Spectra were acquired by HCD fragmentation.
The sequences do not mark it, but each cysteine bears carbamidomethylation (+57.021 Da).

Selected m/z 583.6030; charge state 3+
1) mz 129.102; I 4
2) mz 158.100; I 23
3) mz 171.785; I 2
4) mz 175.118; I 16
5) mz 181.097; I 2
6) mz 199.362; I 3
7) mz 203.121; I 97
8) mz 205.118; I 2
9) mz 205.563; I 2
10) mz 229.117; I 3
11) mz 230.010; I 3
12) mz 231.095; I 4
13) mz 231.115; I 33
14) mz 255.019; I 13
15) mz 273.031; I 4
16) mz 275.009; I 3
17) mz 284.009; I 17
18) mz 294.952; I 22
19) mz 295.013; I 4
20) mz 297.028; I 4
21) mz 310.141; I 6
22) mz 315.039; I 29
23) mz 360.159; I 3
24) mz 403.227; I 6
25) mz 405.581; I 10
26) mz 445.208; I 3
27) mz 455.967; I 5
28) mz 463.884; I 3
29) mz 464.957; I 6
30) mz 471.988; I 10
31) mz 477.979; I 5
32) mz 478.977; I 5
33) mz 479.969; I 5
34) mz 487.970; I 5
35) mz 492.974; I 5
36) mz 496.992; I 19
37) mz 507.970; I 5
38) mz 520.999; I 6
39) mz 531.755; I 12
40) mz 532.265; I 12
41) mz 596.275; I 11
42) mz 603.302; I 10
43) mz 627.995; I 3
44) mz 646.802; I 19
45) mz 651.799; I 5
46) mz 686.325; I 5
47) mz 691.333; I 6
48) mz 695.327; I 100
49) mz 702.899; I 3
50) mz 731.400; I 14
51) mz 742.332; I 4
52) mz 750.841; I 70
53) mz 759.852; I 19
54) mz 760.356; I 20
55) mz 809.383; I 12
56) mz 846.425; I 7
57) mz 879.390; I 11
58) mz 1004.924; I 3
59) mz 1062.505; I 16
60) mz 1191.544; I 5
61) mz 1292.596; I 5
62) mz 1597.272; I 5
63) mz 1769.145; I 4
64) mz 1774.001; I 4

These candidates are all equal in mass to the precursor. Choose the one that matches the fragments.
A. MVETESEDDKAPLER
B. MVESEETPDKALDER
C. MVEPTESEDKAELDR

Candidate C.

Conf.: firm, 99%
Identified fragments:
y1: 175.118
a2: 203.121
int VE: 229.117
int TE: 231.095
b2: 231.115
b3: 360.159
y3: 403.227
y12³⁺: 463.884
y9²⁺: 531.755
y4: 532.265
y10²⁺: 596.275
y5: 603.302
y11²⁺: 646.802
y12-H2O²⁺: 686.325
y12²⁺: 695.327
y6: 731.400
y13-H2O²⁺: 750.841
y13²⁺: 759.852
y13²⁺ 13C: 760.356
y14²⁺: 809.383
y7: 846.425
y9: 1062.505
y10: 1191.544
y11: 1292.596